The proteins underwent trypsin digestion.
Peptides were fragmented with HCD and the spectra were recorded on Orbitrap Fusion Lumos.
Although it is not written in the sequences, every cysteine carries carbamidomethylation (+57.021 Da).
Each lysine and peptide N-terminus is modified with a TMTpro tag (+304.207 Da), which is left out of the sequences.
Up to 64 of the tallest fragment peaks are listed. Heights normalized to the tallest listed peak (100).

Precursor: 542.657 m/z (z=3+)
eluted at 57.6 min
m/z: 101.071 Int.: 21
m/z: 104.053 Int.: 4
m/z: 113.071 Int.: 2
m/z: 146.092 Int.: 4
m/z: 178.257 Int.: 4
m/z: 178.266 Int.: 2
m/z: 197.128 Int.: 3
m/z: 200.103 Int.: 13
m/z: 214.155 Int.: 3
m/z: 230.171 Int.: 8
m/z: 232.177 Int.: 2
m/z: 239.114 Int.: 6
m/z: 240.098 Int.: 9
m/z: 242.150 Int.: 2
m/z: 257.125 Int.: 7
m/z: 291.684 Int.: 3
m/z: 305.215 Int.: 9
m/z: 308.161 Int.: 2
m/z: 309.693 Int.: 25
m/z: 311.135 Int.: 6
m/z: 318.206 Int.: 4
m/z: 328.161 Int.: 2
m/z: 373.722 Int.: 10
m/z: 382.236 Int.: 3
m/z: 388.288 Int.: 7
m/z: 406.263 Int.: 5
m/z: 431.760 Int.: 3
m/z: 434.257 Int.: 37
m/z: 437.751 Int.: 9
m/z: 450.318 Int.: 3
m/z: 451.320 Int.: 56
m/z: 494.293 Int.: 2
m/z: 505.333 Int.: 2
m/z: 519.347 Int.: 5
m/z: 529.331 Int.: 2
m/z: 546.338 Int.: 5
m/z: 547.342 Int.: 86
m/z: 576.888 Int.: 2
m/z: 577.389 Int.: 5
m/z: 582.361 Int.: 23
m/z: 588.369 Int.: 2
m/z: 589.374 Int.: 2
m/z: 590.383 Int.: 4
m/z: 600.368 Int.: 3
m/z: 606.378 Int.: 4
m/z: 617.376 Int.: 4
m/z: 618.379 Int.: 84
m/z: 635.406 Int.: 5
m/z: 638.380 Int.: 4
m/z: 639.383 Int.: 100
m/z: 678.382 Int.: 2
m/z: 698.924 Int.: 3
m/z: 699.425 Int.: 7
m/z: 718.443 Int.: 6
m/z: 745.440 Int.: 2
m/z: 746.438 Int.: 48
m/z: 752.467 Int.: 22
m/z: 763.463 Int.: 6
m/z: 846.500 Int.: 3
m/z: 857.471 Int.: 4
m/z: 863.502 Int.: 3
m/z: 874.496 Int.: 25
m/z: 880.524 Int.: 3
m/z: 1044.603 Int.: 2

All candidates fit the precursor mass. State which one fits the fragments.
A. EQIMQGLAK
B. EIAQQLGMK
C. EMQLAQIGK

B
Matching the b and y ions to the spectrum gives 2 for A, 12 for B and 2 for C.

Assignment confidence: almost certain
Annotation: 101.071 Imm-Q, 104.053 Imm-M, 200.103 internal AQ, 214.155 internal QL-28, 242.150 internal QL, 257.125 internal QQ, 291.684 y(2)(2+), 305.215 whole tag, 328.161 internal AQQ, 406.263 a(1), 434.257 b(1), 451.320 y(1), 519.347 a(2), 529.331 b(2)-18, 547.342 b(2), 582.361 y(2), 590.383 a(3), 600.368 b(3)-18, 618.379 b(3), 639.383 y(3), 718.443 a(4), 746.438 b(4), 752.467 y(4), 846.500 a(5), 857.471 b(5)-17, 863.502 y(5)-17, 874.496 b(5), 880.524 y(5), 1044.603 b(7)